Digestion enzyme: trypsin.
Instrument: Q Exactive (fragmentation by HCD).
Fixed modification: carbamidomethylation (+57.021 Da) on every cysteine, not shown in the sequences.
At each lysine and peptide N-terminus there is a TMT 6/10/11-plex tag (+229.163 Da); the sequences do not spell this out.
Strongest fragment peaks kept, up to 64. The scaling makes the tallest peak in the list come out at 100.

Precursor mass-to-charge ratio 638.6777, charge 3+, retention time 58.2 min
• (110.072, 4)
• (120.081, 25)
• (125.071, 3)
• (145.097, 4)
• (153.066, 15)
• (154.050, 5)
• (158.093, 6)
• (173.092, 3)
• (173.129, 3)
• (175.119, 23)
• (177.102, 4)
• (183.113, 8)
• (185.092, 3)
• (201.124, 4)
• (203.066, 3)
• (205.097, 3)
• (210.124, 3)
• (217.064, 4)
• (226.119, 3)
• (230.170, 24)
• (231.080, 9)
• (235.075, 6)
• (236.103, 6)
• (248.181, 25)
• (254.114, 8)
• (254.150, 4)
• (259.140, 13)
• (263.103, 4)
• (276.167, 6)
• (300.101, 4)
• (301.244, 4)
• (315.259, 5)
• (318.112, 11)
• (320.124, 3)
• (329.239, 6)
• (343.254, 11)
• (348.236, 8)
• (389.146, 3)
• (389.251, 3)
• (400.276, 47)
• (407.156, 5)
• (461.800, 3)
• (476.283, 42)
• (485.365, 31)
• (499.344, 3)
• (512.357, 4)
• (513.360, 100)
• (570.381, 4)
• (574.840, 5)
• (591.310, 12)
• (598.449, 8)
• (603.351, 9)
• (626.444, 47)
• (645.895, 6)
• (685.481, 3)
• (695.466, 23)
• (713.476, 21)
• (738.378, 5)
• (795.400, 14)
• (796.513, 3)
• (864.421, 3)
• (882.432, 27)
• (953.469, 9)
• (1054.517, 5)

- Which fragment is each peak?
  175.119 y1 +R, 276.167 y2 +T, 389.251 y3 +L, 476.283 y4 +S, 591.310 y5 +D, 738.378 y6 +F, 795.400 y7 +G, 882.432 y8 +S, 953.469 y9 +A, 1054.517 y10 +T, 343.254 b1 +L, 400.276 b2 +G, 513.360 b3 +I, 626.444 b4 +I, 713.476 b5 +S, 158.093 y1-NH3, 259.140 y2-NH3, 864.421 y8-H2O, 695.466 b5-H2O, 796.513 b6-CH4SO, 315.259 a1, 485.365 a3, 598.449 a4, 685.481 a5, 145.097 int(TA-CO), 173.092 int(TA), 173.129 int(IS-CO), 177.102 int(GF-CO), 183.113 int(IS-H2O), 201.124 int(IS), 203.066 int(DS), 205.097 int(GF), 217.064 int(SM[Oxidation]-H2O), 235.075 int(SM[Oxidation]), 263.103 int(FD), 320.124 int(GFD), 407.156 int(SM[Oxidation]TA), 120.081 Imm-F, 230.170 intact tag

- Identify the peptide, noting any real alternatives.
  1) LGIISM[Oxidation]TASGFDSLTR (prob. 99%)